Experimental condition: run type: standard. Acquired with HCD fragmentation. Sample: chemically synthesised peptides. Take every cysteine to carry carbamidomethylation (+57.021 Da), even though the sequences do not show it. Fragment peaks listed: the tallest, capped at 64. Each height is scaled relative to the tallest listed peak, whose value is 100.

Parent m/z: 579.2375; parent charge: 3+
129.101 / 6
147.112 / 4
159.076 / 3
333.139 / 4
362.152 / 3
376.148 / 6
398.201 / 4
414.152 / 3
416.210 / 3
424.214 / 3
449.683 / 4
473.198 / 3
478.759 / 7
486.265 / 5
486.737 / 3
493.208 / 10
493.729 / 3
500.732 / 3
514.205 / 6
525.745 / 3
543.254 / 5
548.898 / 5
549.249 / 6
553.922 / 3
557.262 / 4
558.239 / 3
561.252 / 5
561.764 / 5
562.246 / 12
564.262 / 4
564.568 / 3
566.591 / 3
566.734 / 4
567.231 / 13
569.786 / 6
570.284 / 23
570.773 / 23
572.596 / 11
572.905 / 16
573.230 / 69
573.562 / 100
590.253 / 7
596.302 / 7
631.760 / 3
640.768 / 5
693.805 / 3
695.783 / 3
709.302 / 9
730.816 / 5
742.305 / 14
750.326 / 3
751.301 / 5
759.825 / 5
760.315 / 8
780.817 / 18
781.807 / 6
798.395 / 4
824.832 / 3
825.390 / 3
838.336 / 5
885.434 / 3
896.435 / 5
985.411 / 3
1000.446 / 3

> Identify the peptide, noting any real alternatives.
- CGTHTGHFECICEK | secure

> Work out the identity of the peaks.
573.562 is precursor-NH3^3+, 573.230 is precursor-H2O^3+, 493.208 is y7^2+, 709.302 is y5, 590.253 is y9^2+, 129.101 is y1-H2O, 514.205 is b9^2+, 376.148 is b7^2+, 751.301 is b7, 640.768 is y10^2+, 759.825 is y12^2+, 838.336 is y6, 147.112 is y1, 449.683 is b8^2+, 631.760 is y10-H2O^2+, 985.411 is y7, 159.076 is int(GT)

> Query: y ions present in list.
y1, y5, y6, y7, y9, y10 and y12.

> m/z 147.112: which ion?
The peak at m/z 147.112 comes from y1, that is, the last residue (K), charge 1+.